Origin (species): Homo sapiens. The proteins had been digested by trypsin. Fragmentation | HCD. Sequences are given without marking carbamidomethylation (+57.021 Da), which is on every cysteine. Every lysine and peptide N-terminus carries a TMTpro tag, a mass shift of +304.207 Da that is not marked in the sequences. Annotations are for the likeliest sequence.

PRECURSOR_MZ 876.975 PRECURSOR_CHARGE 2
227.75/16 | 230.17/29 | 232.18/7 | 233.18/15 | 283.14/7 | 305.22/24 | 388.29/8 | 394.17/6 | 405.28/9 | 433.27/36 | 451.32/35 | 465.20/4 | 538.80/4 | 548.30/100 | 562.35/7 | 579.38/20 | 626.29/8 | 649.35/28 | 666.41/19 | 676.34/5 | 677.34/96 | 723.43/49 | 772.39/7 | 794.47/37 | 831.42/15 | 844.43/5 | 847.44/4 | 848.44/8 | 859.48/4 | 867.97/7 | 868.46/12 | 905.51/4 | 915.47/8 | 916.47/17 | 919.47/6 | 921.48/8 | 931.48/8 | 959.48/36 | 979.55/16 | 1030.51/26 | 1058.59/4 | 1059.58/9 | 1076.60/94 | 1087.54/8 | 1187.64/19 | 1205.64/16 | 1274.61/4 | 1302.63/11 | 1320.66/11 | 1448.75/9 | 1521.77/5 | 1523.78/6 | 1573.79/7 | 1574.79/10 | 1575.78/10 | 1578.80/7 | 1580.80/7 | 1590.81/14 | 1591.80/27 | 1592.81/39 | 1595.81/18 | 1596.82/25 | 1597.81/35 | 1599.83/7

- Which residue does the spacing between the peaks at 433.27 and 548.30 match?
  Subtraction gives 115.03, which matches the residue mass of aspartate (D) (115.03).

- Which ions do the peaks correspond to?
  451.32 y1, 579.38 y2, 666.41 y3, 723.43 y4, 794.47 y5, 979.55 y7, 1076.60 y8, 538.80 y8^2, 1205.64 y9, 1320.66 y10, 433.27 b1, 548.30 b2, 677.34 b3, 831.42 b5, 959.48 b6, 1030.51 b7, 1087.54 b8, 1302.63 b10, 562.35 y2-NH3, 1058.59 y8-H2O, 1059.58 y8-NH3, 1187.64 y9-H2O, 405.28 a1, 649.35 a3, 931.48 a6, 867.97 parent-H2O^2, 868.46 parent-NH3^2, 283.14 int PGQ, 305.22 cleaved tag

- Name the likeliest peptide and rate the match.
  QDEPGQAGSQK (0.99)

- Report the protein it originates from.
  AT-rich interactive domain-containing protein 2 (ARID2, Q68CP9), residues 1702 to 1712.